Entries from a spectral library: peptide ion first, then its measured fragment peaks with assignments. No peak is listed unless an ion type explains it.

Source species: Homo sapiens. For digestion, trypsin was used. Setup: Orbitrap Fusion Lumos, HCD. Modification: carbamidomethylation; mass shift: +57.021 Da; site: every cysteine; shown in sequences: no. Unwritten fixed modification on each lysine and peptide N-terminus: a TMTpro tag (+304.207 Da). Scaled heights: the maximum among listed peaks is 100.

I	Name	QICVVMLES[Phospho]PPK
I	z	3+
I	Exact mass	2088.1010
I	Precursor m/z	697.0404
m/z,rel. int.,ion
274.689,20,y2 2+
305.213,10,cleaved tag
323.216,48,y3 2+
357.726,52,y4-H3PO4 2+
433.272,22,b1
451.319,96,y1
546.356,25,b2
548.372,100,y2
645.424,42,y3
706.386,48,b3
714.446,28,y4-H3PO4
777.460,10,a4
805.454,83,b4
843.488,26,y5-H3PO4
904.522,76,b5
956.571,8,y6-H3PO4
1035.562,46,b6
1087.611,14,y7-H3PO4
1148.646,11,b7
1346.709,10,b9-H3PO4
Confidence: confident

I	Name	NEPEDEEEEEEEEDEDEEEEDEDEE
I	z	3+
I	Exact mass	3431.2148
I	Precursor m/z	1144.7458
m/z,rel. int.,ion
148.060,20,y1
217.081,26,ED-CO internal
227.066,19,ED-H2O internal
245.076,83,ED internal
259.092,100,y2-H2O
277.102,8,y2
342.092,9,DED-H2O internal
342.129,19,PED internal
360.103,22,DED internal
370.124,29,EEE-H2O internal
374.119,42,y3-H2O
388.134,24,EEE internal
392.129,10,y3
419.257,23,b1
471.171,8,EPED internal
489.145,16,EDED internal
503.161,23,y4-H2O
517.177,9,EEEE internal
520.305,12,a2
548.300,96,b2
600.214,8,PEDEE internal
618.188,16,y5-H2O
747.230,17,y6-H2O
774.394,44,b4
876.272,14,y7-H2O
889.421,53,b5
1005.314,7,y8-H2O
1018.463,51,b6
1119.510,8,a7
1147.505,62,b7
1276.548,50,b8
1405.589,31,b9
1534.631,21,b10
1663.674,14,b11
1792.717,8,b12
Confidence: confident

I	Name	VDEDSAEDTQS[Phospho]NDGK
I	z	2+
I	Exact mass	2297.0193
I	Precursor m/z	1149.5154
m/z,rel. int.,ion
305.214,26,cleaved tag
376.287,17,a1
404.282,35,b1
451.319,25,y1
508.341,100,y2
519.309,51,b2
623.368,18,y3
648.351,18,b3
737.410,22,y4
763.378,58,b4
806.431,25,y5-H3PO4
850.410,15,b5
921.447,18,b6
934.489,10,y6-H3PO4
1035.536,38,y7-H3PO4
1050.489,17,b7
1100.529,93,parent-H3PO4 2+
1141.007,11,parent-NH3 2+
1147.505,5,b8-H2O
1165.516,50,b8
1248.544,6,y8
1266.561,8,b9
1267.568,8,b9 isotope
1279.608,9,y9-H3PO4
1350.643,6,y10-H3PO4
1394.620,10,b10
1437.672,14,y11-H3PO4
1438.677,19,y11-H3PO4 isotope
1463.647,7,b11-H3PO4
1464.646,9,b11-H3PO4 isotope
1681.748,6,y13-H3PO4
1692.713,11,b13-H3PO4
Confidence: confident